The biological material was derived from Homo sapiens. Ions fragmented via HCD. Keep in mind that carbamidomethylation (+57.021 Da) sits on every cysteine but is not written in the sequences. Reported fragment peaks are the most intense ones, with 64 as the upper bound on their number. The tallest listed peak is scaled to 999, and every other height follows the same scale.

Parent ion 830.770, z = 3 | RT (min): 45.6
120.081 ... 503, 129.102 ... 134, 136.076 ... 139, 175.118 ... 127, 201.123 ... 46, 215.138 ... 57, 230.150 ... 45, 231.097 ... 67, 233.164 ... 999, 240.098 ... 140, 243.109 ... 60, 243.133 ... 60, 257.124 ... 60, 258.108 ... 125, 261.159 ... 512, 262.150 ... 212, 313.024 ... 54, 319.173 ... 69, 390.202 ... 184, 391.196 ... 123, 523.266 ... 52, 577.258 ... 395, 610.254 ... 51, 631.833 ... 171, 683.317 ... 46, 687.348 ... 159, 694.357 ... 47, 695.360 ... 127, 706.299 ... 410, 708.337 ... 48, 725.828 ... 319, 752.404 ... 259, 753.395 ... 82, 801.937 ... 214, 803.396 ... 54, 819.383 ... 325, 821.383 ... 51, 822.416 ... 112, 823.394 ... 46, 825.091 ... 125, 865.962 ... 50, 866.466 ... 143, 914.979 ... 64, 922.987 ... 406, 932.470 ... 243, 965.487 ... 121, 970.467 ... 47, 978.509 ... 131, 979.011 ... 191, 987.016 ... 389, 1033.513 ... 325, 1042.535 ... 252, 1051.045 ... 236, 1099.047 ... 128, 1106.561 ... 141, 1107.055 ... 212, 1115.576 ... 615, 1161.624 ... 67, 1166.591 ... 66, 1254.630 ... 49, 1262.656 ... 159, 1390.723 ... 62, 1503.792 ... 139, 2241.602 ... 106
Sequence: FLEQQNKVLETKWALLQ[Deamidated]EQGS
Confidence: 0.45
Close rivals: FLEQQNKVLETKWALLQEQ[Deamidated]GS (0.35); FLEQQN[Deamidated]KVLETKWALLQEQGS (0.10)
Localization is not certain.
Species: Homo sapiens
Peak labels for the first candidate: y_15++ (865.962) | y_16++ (922.987) | y_17++ (987.016) | y_18++ (1051.045) | y_19++ (1115.576) | b_2 (261.159) | b_3 (390.202) | y_17-NH3++ (978.509) | y_18-NH3++ (1042.535) | y_19-H2O++ (1106.561) | y_19-NH3++ (1107.055) | a_2 (233.164) | parent-NH3+++ (825.091) | int LE-CO (215.138) | int TK (230.150) | int ET (231.097) | int EQ-H2O (240.098) | int QN (243.109) | int LE (243.133) | int QQ (257.124) | int EQ (258.108) | immonium F (120.081) | y_17-NH3++ isotope (979.011)